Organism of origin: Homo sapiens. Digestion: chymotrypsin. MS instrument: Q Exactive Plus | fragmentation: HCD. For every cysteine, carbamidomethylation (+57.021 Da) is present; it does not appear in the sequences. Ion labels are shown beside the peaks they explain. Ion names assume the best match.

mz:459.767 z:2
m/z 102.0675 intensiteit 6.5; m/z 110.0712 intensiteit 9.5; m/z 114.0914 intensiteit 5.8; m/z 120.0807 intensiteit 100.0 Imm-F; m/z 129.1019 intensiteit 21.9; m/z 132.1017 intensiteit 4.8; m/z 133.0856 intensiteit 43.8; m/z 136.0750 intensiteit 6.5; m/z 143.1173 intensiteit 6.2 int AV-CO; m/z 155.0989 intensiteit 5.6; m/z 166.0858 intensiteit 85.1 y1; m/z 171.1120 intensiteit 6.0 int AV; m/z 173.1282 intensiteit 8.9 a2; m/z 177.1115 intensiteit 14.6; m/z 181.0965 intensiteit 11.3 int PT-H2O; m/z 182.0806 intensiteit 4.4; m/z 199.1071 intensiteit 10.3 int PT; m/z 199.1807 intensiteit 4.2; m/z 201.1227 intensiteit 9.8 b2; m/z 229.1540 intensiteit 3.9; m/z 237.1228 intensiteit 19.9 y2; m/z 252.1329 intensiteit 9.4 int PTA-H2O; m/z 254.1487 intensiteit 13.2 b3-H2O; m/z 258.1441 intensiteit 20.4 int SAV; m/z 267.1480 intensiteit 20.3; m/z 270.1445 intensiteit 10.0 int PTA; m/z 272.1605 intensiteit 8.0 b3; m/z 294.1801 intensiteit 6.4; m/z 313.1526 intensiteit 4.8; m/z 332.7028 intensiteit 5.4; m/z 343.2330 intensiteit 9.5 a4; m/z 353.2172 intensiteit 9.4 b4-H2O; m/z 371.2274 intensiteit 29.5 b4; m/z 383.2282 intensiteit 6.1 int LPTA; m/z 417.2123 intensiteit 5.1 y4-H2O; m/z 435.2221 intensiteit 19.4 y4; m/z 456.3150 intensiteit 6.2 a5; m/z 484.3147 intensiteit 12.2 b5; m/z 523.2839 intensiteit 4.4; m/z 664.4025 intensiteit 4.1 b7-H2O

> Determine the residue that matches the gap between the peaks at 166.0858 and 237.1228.
The gap amounts to 71.0370; the matching residue is alanine (A) at residue mass 71.0371.

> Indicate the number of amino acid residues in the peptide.
9 amino acid residues.

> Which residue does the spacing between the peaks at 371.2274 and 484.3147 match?
Gap 113.0873: leucine or isoleucine (L/I), residue mass 113.0841.

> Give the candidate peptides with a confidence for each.
ISAVLPTAF [0.99]

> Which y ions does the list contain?
y1, y2 and y4.

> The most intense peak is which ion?
The annotation at m/z 120.0807 is Imm-F, which stands for the immonium ion of phenylalanine.

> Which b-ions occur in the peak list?
b2, b3, b4 and b5.

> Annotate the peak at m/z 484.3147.
That's b5 at m/z 484.3147, in other words the first 5 residues (ISAVL), charge 1+.